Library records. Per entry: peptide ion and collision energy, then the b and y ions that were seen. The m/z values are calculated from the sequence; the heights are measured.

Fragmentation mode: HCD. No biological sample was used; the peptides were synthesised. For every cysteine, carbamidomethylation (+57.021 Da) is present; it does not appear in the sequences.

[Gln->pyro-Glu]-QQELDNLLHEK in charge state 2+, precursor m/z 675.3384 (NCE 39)
	147.113 [0.06] = y1
	240.098 [1.00] = b2
	276.155 [0.15] = y2
	369.140 [0.48] = b3
	413.214 [0.61] = y3
	482.225 [0.06] = b4
	491.272 [0.02] = y8(2+)
	526.298 [0.16] = y4
	597.251 [0.03] = b5
	639.382 [0.06] = y5
	711.294 [0.01] = b6
	753.425 [0.08] = y6
	824.378 [0.04] = b7
	868.452 [0.14] = y7
	981.536 [0.04] = y8
	1110.579 [0.02] = y9

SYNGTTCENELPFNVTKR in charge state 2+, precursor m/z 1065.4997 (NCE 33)
	175.119 [0.13] = y1
	251.103 [0.05] = b2
	303.214 [0.05] = y2
	365.146 [0.03] = b3
	404.262 [0.16] = y3
	422.167 [0.03] = b4
	503.330 [0.07] = y4
	617.373 [0.07] = y5
	764.441 [0.05] = y6
	804.396 [0.01] = y13(2+)
	861.494 [1.00] = y7
	883.431 [0.05] = y15(2+)
	940.452 [0.04] = y16(2+)
	974.578 [0.22] = y8
	1103.621 [0.07] = y9
	1156.421 [0.03] = b10
	1217.664 [0.12] = y10
	1346.706 [0.06] = y11
	1506.737 [0.06] = y12
	1607.785 [0.04] = y13

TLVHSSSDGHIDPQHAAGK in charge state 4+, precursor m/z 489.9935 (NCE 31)
	147.113 [0.24] = y1
	204.134 [0.42] = y2
	215.139 [0.72] = b2
	242.137 [0.20] = y5(2+)
	275.171 [0.34] = y3
	314.207 [0.03] = b3
	346.208 [0.37] = y4
	354.693 [1.00] = y7(2+)
	358.521 [0.10] = y10(3+)
	377.528 [0.18] = y11(3+)
	412.206 [0.12] = y8(2+)
	451.266 [0.12] = b4
	483.267 [0.42] = y5
	502.903 [0.08] = y15(3+)
	511.239 [0.16] = b10(2+)
	537.278 [0.08] = y10(2+)
	537.922 [0.03] = b15(3+)
	538.298 [0.03] = b5
	548.589 [0.52] = y16(3+)
	561.601 [0.04] = b16(3+)
	565.789 [0.11] = y11(2+)
	567.781 [0.03] = b11(2+)
	581.612 [0.18] = y17(3+)
	585.280 [0.03] = b17(3+)
	611.326 [0.09] = y6
	623.302 [0.04] = y12(2+)
	625.294 [0.41] = b12(2+)
	666.818 [0.17] = y13(2+)
	708.379 [0.55] = y7
	710.334 [0.08] = y14(2+)
	737.850 [0.15] = b14(2+)
	753.850 [0.38] = y15(2+)
	823.406 [0.32] = y8
	827.389 [0.07] = b8
	884.411 [0.14] = b9

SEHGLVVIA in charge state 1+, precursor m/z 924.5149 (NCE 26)
	354.141 [0.12] = b3
	411.162 [0.21] = b4
	524.246 [0.62] = b5
	623.315 [1.00] = b6
	708.440 [0.11] = y7
	722.383 [1.00] = b7
	835.467 [0.54] = b8

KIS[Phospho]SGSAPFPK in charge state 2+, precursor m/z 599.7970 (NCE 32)
	147.113 [0.13] = y1
	242.186 [0.15] = b2
	244.166 [1.00] = y2
	391.234 [0.06] = y3
	409.185 [0.02] = b3
	488.287 [0.18] = y4
	496.217 [0.01] = b4
	559.324 [0.05] = y5
	646.356 [0.03] = y6
	703.377 [0.07] = y7
	711.307 [0.12] = b7
	790.409 [0.15] = y8
	808.360 [0.01] = b8
	955.428 [0.11] = b9
	957.408 [0.08] = y9
	1070.492 [0.01] = y10

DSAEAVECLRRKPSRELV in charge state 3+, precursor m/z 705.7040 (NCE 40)
	118.086 [0.12] = y1
	203.066 [1.00] = b2
	231.170 [0.06] = y2
	274.103 [0.21] = b3
	403.146 [0.27] = b4
	474.183 [0.12] = b5
	492.801 [0.07] = y8(2+)
	516.314 [0.06] = y4
	570.852 [0.04] = y9(2+)
	603.346 [0.09] = y5
	627.394 [0.03] = y10(2+)
	644.309 [0.03] = b11(2+)
	700.399 [0.52] = y6
	707.409 [0.15] = y11(2+)
	708.357 [0.03] = b12(2+)
	771.930 [0.18] = y12(2+)
	821.464 [0.09] = y13(2+)
	828.494 [0.33] = y7
	856.983 [0.25] = y14(2+)
	921.504 [0.15] = y15(2+)
	957.023 [0.07] = y16(2+)